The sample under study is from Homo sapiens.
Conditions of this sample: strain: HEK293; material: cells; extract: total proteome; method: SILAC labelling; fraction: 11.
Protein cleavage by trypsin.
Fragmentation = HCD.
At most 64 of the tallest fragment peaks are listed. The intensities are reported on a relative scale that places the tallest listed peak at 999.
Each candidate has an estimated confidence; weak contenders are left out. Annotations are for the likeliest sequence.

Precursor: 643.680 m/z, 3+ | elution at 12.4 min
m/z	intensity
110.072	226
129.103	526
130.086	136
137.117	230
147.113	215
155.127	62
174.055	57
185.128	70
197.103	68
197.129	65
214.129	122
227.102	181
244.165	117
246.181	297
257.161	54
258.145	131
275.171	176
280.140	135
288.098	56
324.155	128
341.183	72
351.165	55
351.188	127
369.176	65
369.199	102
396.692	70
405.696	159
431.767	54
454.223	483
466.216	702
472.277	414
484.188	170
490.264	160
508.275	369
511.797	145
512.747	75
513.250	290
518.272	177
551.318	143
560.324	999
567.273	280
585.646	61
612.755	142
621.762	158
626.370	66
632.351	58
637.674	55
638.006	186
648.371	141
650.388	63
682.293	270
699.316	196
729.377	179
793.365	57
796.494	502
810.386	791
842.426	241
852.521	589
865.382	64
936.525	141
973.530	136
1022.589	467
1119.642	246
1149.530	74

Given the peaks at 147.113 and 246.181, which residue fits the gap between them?
Subtraction gives 99.068, which matches the residue mass of valine (V) (99.068).

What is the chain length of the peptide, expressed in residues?
Residue count: 17.

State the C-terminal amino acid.
K, lysine.

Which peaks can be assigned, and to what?
110.072 = imm(H), 129.103 = y1-H2O, 130.086 = y1-NH3, 147.113 = y1, 197.103 = b2-NH3, 197.129 = internal-PV, 214.129 = b2, 227.102 = internal-PE, 246.181 = y2, 258.145 = internal-EK, 324.155 = internal-PPE, 351.188 = b3, 396.692 = b7-H2O^2, 405.696 = b7^2, 454.223 = b8^2, 466.216 = b4, 472.277 = y4, 511.797 = y9^2, 551.318 = y10-H2O^2, 560.324 = y10^2, 567.273 = b10^2, 637.674 = prec-H2O^3, 638.006 = prec-NH3^3, 648.371 = internal-PPEPVK, 650.388 = internal-PVKPEV, 682.293 = b6, 729.377 = b13^2, 793.365 = b7-NH3, 796.494 = y7, 810.386 = b7, 842.426 = b15^2, 1022.589 = y9, 1119.642 = y10

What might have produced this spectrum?
GRHN(+0.98)SEKPPEPVKPEVK
Confidence: 0.99

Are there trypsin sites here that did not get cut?
n = 1; after R2.

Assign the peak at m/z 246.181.
The ion y2 gives the peak at m/z 246.181; it corresponds to the last 2 residues (VK), charge 1+.

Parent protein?
Cysteine and histidine-rich domain-containing protein 1 (CHORDC1, Q9UHD1), residues 62 to 78.